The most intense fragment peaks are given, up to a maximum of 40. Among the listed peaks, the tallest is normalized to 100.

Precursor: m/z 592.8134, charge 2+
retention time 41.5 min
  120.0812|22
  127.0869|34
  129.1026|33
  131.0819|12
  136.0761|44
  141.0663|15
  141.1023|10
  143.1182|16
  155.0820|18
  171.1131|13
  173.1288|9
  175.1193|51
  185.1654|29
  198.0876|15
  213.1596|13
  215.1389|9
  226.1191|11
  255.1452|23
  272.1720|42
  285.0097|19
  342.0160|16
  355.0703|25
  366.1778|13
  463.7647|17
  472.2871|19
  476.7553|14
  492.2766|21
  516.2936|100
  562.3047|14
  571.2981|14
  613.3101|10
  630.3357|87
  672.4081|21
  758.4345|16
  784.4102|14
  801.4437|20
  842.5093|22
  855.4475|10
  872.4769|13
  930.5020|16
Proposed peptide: GTGPAK[+43.0058]NPFPR (highly likely, 90%)
Mods: carbamylation on K6; Formula: C52H81N17O15; Calculated mass: 1183.6098 Da; Precursor error: +2.1 ppm; Matched intensity: 57%; Bond coverage: 6 of 10; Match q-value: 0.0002; From protein: Cilia- and flagella-associated protein 52 (PTSG_08270, F2UIH6); Organism: Salpingoeca rosetta; Residues the ladder does not order: G1-P4, P8-F9
Annotation:
imm(F): 120.0812
int. GP-CO: 127.0869
a2: 131.0819
b2-H2O: 141.0663
int. GP: 155.0820
y1: 175.1193
b3-H2O: 198.0876
int. GPA: 226.1191
y2-NH3: 255.1452
y2: 272.1720
b5-H2O: 366.1778
y8-NH3(2+): 476.7553
y4: 516.2936
y5-NH3: 613.3101
y5: 630.3357
y6-NH3: 784.4102
y6: 801.4437
y7-NH3: 855.4475
y7: 872.4769

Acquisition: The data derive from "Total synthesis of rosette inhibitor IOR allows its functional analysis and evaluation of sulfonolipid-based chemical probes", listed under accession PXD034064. Digestion protease: trypsin.